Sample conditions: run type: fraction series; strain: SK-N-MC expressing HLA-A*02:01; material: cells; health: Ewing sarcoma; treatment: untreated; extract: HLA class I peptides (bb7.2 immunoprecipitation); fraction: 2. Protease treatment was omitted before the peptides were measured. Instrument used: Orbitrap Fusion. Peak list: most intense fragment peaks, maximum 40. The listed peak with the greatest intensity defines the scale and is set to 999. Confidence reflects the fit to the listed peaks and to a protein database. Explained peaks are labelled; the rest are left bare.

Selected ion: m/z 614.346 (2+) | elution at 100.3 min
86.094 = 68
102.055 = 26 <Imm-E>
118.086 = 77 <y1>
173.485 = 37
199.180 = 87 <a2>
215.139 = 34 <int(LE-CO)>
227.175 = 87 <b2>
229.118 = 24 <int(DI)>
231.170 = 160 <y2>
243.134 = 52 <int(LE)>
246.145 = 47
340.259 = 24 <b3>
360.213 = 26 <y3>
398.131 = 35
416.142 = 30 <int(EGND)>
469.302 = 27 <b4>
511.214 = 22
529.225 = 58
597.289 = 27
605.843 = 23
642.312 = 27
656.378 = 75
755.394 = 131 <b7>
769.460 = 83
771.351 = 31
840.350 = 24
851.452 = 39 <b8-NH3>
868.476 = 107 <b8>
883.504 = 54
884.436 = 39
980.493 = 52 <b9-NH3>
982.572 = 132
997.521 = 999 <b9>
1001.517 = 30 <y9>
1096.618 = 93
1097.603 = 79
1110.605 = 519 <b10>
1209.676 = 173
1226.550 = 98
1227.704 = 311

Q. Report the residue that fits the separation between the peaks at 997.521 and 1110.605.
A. The gap amounts to 113.084; the matching residue is leucine or isoleucine (L/I) at residue mass 113.084.

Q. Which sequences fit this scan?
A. LILEGNDIELV
Assignment confidence: high

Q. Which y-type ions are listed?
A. y1, y2, y3 and y9.

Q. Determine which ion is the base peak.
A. Peak at m/z 997.521, assigned b9: the first 9 residues (LILEGNDIE), charge 1+.

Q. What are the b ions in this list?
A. b2, b3, b4, b7, b8, b9 and b10.